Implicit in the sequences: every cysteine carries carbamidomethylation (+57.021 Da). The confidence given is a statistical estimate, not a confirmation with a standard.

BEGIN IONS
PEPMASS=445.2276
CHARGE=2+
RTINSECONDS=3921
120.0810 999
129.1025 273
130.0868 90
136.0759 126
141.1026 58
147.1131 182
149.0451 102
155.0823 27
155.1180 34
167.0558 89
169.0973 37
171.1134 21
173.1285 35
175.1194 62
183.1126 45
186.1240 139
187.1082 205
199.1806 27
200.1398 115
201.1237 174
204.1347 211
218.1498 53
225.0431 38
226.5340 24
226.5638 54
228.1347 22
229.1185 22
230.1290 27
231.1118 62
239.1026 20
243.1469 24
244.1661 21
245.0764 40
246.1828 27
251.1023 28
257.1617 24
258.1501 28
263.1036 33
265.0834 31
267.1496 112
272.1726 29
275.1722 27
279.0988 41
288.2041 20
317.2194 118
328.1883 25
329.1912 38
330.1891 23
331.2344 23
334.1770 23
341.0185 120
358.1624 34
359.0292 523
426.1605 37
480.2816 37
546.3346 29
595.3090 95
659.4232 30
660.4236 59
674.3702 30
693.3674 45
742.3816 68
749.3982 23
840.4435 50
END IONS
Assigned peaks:
147.11,y(1)
204.13,y(2)
317.22,y(3)
480.28,y(4)
595.31,y(5)
742.38,y(6)
129.10,y(1)-H2O
130.09,y(1)-NH3
186.12,y(2)-H2O
187.11,y(2)-NH3
267.15,a(2)
171.11,int(LG)
251.10,int(DY-CO)
263.10,int(FD)
279.10,int(DY)
334.18,int(YLG)
120.08,Imm-F
136.08,Imm-Y
Ranked matches:
* FFDYLGK	high, 99%
Formula: C45H60N8O11
Theoretical neutral mass: 888.4382 Da
Mass error: +2.8 ppm
Intensity explained: 53%
Cleavages seen: 6 of 6
Species: Fervidobacterium pennivorans
Observed mass: 888.441 Da

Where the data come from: Sample species: Fervidobacterium pennivorans DSM 9078. Sample details: strain: DSM 9078; genome: CP003260. Enzyme: trypsin. Instrument for these spectra: Orbitrap Exploris 480.